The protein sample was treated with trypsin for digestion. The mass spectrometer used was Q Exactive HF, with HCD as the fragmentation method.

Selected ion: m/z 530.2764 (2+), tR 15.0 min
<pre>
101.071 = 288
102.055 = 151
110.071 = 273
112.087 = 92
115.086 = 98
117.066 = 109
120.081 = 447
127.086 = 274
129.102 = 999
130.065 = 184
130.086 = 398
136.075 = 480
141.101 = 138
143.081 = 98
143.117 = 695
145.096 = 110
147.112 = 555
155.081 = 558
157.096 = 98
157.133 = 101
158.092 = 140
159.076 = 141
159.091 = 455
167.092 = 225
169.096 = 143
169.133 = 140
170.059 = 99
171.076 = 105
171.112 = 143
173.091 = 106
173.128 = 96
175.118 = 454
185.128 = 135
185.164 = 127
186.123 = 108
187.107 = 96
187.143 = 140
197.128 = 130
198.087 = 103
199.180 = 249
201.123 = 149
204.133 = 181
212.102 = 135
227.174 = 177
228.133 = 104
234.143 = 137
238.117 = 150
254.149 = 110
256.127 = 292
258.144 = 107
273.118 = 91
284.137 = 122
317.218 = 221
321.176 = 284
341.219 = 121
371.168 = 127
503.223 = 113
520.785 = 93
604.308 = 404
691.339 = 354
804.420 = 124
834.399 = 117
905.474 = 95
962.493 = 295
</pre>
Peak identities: 129.102 -> y1-H2O, 155.081 -> b2, 147.112 -> y1, 159.091 -> immonium W, 604.308 -> y5, 130.086 -> y1-NH3, 691.339 -> y6, 962.493 -> y9, 256.127 -> b3, 321.176 -> y3, 127.086 -> a2, 238.117 -> b3-H2O, 234.143 -> y2, 371.168 -> int. SPW, 804.420 -> y7, 228.133 -> a3, 905.474 -> y8
Peptide matches:
#1 PGTISPWSSK: 65%
#2 PGTLSPWSSK: 35%